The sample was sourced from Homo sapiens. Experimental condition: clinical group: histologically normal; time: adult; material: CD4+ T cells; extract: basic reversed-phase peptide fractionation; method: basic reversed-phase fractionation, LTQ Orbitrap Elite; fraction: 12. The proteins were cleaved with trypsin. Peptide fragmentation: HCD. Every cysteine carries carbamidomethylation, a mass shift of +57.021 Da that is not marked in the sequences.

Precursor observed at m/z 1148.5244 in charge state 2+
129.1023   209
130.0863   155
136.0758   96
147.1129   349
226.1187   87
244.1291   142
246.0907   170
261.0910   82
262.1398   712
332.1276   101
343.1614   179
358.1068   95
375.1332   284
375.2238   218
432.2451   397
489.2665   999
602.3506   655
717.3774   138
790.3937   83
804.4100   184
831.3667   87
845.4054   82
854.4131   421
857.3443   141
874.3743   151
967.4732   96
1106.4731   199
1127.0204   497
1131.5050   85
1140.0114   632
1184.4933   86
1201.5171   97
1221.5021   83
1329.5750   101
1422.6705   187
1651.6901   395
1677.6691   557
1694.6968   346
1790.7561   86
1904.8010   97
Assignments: y1 +K at 147.11, y2 +D at 262.14, y3 +L at 375.22, y4 +G at 432.25, y5 +G at 489.27, y6 +I at 602.35, y7 +D at 717.38, y8 +S at 804.41, y9 +Y at 967.47, y13 at 1422.67, y15^2 +ER at 854.41, b2 +[Carbamyl]-AM at 246.09, b3 +E at 375.13, b7 at 874.37, b10 +PTE at 1201.52, b11 +Q at 1329.58, b14 +YSD at 1694.70, y1-H2O at 129.10, y1-NH3 at 130.09, y2-H2O at 244.13, y15-H2O^2 at 845.41, b7-NH3 at 857.34, b10-NH3 at 1184.49, b14-NH3 at 1677.67, b15-NH3 at 1790.76, b17-NH3 at 1904.80, precursor-NH3^2 at 1140.01, internal ME at 261.09, internal DIGG at 343.16, immonium Y at 136.08
Ranked matches:
  [Carbamyl]-AMEVDERPTEQYSDIGGLDK (very strong)
Formula: C95H150N26O38S
Precursor error: +0.8 ppm
Matched intensity: 82%
Backbone bonds with an ion: 14 of 19
Source protein: 26S proteasome regulatory subunit 6A (PSMC3, P17980)
Location: 174-193
Observed mass: 2295.034 Da